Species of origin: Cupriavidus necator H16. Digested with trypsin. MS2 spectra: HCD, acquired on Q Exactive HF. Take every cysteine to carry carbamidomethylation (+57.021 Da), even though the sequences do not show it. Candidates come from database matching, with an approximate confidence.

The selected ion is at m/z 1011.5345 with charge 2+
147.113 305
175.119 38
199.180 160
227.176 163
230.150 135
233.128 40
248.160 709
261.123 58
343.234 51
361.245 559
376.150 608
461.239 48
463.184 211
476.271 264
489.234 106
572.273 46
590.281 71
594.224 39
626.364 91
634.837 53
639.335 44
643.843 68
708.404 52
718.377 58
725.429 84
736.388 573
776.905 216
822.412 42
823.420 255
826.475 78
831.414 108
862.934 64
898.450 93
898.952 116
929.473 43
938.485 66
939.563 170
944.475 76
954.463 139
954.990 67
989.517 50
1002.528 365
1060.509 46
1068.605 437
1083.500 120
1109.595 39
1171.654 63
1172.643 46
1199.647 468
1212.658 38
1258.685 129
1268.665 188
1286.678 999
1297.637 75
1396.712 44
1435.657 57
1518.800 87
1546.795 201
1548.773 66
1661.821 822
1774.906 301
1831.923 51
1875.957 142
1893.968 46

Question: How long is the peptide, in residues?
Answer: It contains 18 residues.

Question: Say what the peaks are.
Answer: 1286.68 is b12, 1661.82 is b15, 248.16 is y2, 376.15 is int PYD, 736.39 is y6, 361.25 is y3, 1199.65 is b11, 1068.61 is b10, 1002.53 is precursor-H2O++, 147.11 is y1, 1774.91 is b16, 476.27 is y4, 823.42 is y7, 776.91 is y13++, 463.18 is int SPYD, 1546.80 is b14, 1268.67 is b12-H2O, 939.56 is b9, 227.18 is b2, 199.18 is a2, 1875.96 is b17, 954.46 is y8, 230.15 is y2-H2O, 1258.69 is a12, 1083.50 is y9, 898.95 is y16++ iso1, 831.41 is b15++, 489.23 is int PYDL, 898.45 is y16++, 626.36 is b6, 1518.80 is a14, 725.43 is b7, 826.48 is b8, 1297.64 is y11, 590.28 is y10-NH3++, 643.84 is b12++, 954.99 is y17++, 938.49 is b17++, 862.93 is y15++, 1171.65 is a11, 261.12 is int PY, 718.38 is y6-H2O, 634.84 is b12-H2O++, 708.40 is b7-NH3, 343.23 is y3-H2O, 1396.71 is y12, 639.34 is y5, 929.47 is b17-H2O++, 822.41 is b15-H2O++, 233.13 is int PY-CO

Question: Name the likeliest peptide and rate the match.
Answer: ILAGDRVTLEMSPYDLTK (near certain)

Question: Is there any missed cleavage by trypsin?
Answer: 1 missed: after R6.

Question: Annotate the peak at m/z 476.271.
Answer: That peak, m/z 476.271, is y4: the last 4 residues (DLTK), charge 1+.

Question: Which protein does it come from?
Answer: Translation initiation factor IF-1 1 (infA1, Q0K8Z9), residues 47 to 64.